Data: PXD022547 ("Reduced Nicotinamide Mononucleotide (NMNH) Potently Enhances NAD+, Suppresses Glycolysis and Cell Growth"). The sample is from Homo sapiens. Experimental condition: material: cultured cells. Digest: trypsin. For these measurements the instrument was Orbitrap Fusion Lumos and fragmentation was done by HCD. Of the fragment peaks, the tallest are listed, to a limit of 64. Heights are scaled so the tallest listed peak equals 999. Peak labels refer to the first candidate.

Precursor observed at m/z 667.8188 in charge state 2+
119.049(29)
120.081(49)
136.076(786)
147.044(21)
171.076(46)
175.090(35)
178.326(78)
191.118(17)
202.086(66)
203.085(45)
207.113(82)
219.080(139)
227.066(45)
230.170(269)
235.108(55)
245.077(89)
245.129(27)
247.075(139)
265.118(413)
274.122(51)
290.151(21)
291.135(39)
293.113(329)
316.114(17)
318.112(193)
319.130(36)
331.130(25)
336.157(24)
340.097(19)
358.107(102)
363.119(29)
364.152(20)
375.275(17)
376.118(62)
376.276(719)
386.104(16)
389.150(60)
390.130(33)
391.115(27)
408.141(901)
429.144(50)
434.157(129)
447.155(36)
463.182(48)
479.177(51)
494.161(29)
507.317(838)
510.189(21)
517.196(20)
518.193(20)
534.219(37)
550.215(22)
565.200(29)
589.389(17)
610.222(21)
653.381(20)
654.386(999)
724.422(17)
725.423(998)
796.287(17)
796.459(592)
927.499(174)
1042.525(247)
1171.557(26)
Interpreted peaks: y(1) 376.276, y(2) 507.317, y(3) 654.386, y(4) 725.423, y(5) 796.459, y(6) 927.499, y(7) 1042.525, b(2) 293.113, b(3) 408.141, b(5) 610.222, b(3)-H2O 390.130, a(2) 265.118, int(MA-CO) 175.090, int(MA) 203.085, int(DM-CO) 219.080, int(ED-H2O) 227.066, int(ED) 245.077, int(DM) 247.075, int(MAA) 274.122, int(AAF) 290.151, int(DMA) 318.112, int(EDM-H2O) 358.107, int(EDM) 376.118, int(DMAA) 389.150, int(EDMA) 447.155, imm F 120.081, imm Y 136.076, whole tag 230.170
Suggested sequence: YEDMAAFMK[TMT6plex]
Chance of being right: 99%
Runners-up: none
Monoisotopic mass: 1333.6249 Da; Share of listed intensity explained: 87%; Cleavages seen: 7 of 8; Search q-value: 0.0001; Protein's organism: Homo sapiens; Precursor neutral mass: 1333.623 Da; Order not shown by the fragments: Y1-E2